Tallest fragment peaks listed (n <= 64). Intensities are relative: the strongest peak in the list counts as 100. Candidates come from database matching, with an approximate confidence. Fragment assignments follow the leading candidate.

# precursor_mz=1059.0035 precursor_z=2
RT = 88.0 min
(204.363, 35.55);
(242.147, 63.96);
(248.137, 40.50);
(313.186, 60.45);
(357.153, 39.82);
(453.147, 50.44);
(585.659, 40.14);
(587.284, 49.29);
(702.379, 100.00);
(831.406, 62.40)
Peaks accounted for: 702.379 = y6, 831.406 = y7, 242.147 = b2, 313.186 = b3, 453.147 = internal C[+57.0215]EY
Best candidate: LQAFGFC[+57.0215]EYK[+42.0106]EPESTLR
Match probability: 90%
PTMs: carbamidomethylation on C7 and acetylation on K10
Calculated monoisotopic mass: 2115.9935 Da
Mass error: -0.5 ppm
Bond coverage: 4 of 16
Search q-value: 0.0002
From protein: RNA-binding protein 25 (Rbm25, B2RY56)
Location: 126-142
Protein's organism: Mus musculus
Neutral mass: 2115.992 Da
Stretches of unproven order: L1-Q2, F4-K10, P12-R17

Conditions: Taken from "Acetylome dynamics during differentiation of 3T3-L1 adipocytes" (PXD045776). Sampled organism(s): Mus musculus. Sample details: strain: 3T3-L1; material: differentiating adipocyte cells; extract: acetyl-lysine peptide immunoaffinity enrichment. The digesting enzyme was trypsin. Tandem mass spectra were obtained on Q Exactive HF.